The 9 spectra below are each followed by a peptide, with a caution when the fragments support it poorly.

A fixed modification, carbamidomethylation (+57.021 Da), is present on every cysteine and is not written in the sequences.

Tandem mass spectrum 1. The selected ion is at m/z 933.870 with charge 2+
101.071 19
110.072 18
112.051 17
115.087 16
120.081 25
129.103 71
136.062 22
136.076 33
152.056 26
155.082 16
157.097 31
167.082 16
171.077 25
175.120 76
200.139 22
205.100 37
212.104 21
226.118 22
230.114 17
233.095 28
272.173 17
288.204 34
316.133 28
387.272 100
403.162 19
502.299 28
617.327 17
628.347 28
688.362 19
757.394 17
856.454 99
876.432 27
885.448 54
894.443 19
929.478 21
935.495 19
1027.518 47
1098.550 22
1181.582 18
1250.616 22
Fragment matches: 387.27 y3, 502.30 y4, 617.33 y5, 688.36 y6, 856.45 y8, 1027.52 y10, 1098.55 y11, 233.10 b2, 1181.58 y12-H3PO4, 316.13 b3-H3PO4, 403.16 b4-H3PO4, 205.10 a2
Proposed peptide: TMT(ph)SST(ph)AGNPAADDLRV (0.40) or TMTS(ph)ST(ph)AGNPAADDLRV (0.15) or TMT(ph)SS(ph)TAGNPAADDLRV (0.15) or TMTS(ph)S(ph)TAGNPAADDLRV (0.10)
The site of the modification is ambiguous.

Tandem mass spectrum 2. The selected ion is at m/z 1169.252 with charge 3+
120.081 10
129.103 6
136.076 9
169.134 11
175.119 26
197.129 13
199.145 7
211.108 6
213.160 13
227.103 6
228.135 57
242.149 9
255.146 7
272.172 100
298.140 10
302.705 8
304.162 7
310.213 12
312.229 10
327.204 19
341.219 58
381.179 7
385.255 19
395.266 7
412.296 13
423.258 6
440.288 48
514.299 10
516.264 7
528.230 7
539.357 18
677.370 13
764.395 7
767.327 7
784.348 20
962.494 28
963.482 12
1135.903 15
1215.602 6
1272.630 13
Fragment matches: none made
Proposed peptide: unassigned

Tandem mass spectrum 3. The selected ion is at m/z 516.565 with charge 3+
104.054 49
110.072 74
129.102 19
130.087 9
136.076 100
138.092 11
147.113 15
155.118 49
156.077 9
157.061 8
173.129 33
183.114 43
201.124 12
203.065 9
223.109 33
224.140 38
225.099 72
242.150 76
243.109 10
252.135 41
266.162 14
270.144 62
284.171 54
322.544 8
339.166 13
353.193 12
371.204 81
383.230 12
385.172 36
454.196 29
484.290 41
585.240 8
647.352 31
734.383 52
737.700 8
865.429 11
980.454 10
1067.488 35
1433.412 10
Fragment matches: 147.11 y1, 284.17 y2, 371.20 y3, 484.29 y4, 647.35 y5, 734.38 y6, 865.43 y7, 980.45 y8, 1067.49 y9, 129.10 y1-H2O, 130.09 y1-NH3, 266.16 y2-H2O, 353.19 y3-H2O, 183.11 b2-H3PO4, 270.14 b3-H3PO4, 383.23 b4-H3PO4, 173.13 internal SI-CO, 201.12 internal SI, 203.07 internal SD, 225.10 internal SH, 104.05 M immonium, 110.07 H immonium, 136.08 Y immonium
Proposed peptide: IS(ph)SISDMSYLSHK (0.85) or ISS(ph)ISDMSYLSHK (0.15)
The site of the modification is ambiguous.
Modifications: phosphorylation on S2; Backbone bonds with an ion: 9 of 12

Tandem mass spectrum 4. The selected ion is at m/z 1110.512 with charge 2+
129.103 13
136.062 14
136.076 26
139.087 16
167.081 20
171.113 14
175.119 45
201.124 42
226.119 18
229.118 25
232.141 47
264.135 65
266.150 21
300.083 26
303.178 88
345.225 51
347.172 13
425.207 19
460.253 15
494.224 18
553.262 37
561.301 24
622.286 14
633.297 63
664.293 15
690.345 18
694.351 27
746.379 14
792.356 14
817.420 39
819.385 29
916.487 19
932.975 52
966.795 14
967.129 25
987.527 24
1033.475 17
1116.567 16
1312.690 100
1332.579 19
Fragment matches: 175.12 y1, 303.18 y2, 633.30 y5, 746.38 y6, 817.42 y7, 916.49 y8, 987.53 y9, 1116.57 y10, 1312.69 y12, 932.98 y17(2+), 553.26 b6-H3PO4, 171.11 internal AV, 201.12 internal IS, 226.12 internal QP, 229.12 internal VE, 425.21 internal PPTE
Proposed peptide: TSS(ph)PPTEQPVEAVAISQDQR (0.50) or T(ph)SSPPTEQPVEAVAISQDQR (0.30) or TS(ph)SPPTEQPVEAVAISQDQR (0.15)
The site of the modification is ambiguous.

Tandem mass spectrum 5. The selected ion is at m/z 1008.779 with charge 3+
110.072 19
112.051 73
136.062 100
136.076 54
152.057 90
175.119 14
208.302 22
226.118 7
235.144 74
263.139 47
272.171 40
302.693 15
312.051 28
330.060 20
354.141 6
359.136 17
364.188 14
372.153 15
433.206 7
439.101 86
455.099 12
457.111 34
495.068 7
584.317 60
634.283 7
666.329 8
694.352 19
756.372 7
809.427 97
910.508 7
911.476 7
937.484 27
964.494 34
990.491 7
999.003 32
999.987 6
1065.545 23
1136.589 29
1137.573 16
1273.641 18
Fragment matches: none made
Proposed peptide: unknown

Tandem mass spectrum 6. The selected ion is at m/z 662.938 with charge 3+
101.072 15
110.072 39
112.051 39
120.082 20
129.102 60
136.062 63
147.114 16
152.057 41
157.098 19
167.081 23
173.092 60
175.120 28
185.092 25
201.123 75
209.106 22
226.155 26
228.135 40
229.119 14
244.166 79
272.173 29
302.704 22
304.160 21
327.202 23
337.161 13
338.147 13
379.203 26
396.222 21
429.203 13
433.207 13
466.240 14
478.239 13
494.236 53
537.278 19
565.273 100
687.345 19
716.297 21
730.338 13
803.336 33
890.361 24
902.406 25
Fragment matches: 147.11 y1, 244.17 y2, 716.30 y6, 803.34 y7, 890.36 y8, 229.12 b2, 494.24 b4, 565.27 b5, 129.10 y1-H2O, 226.16 y2-H2O, 327.20 y3-H3PO4, 902.41 b9-H3PO4, 201.12 a2, 466.24 a4, 537.28 a5, 157.10 internal PS-CO, 167.08 internal PS-H2O, 185.09 internal PS, 209.11 internal HA, 337.16 internal QHA, 101.07 Q immonium, 110.07 H immonium, 120.08 F immonium
Proposed peptide: DIQHAPGS(ph)NPSSGFST(ph)PK (0.75) or DIQHAPGS(ph)NPSSGFS(ph)TPK (0.10) or DIQHAPGSNPS(ph)SGFST(ph)PK (0.10)
The site of the modification is ambiguous.

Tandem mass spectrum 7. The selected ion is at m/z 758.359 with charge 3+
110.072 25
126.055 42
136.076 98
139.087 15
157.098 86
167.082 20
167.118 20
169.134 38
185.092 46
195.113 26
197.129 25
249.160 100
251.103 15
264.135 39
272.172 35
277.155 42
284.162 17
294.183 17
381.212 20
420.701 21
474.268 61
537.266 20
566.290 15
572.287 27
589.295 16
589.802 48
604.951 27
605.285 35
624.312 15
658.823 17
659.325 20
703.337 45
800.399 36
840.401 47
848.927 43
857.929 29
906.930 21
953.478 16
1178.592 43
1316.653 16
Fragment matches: 272.17 y2, 474.27 y4, 589.30 y5, 703.34 y6, 840.40 y7, 420.70 y7(2+), 953.48 y8, 1178.59 y10, 589.80 y10(2+), 906.93 y16(2+), 277.16 b2, 624.31 y11-H3PO4(2+), 857.93 y16-H3PO4(2+), 249.16 a2, 157.10 internal SP-CO, 167.08 internal SP-H2O, 167.12 internal PP-CO, 169.13 internal PV-CO, 185.09 internal SP, 195.11 internal PP, 197.13 internal PV, 251.10 internal YS, 284.16 internal PVS, 294.18 internal PPV, 381.21 internal PPVS, 110.07 H immonium, 136.08 Y immonium
Proposed peptide: IYSPPPVSSS(ph)PQLHNDTTPR (0.90)
Modifications: phosphorylation on S10; Backbone bonds with an ion: 9 of 19

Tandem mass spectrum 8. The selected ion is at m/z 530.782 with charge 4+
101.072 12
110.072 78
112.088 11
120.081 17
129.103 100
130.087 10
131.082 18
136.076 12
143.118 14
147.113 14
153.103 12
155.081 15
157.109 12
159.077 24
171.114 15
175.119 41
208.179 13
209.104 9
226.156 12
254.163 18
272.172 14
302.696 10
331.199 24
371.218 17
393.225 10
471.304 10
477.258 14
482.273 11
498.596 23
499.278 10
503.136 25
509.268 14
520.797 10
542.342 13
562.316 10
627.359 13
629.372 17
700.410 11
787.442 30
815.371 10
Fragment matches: none made
Proposed peptide: unassigned

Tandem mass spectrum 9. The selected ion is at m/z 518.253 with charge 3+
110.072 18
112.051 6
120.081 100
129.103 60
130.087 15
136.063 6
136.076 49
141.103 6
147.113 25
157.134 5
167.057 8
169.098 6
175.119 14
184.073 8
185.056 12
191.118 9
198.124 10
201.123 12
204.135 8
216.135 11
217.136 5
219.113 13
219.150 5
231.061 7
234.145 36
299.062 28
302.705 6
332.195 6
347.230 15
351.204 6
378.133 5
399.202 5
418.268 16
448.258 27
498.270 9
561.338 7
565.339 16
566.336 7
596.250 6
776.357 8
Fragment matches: none made
Proposed peptide: unidentified

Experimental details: The sample under study is from Neurospora crassa. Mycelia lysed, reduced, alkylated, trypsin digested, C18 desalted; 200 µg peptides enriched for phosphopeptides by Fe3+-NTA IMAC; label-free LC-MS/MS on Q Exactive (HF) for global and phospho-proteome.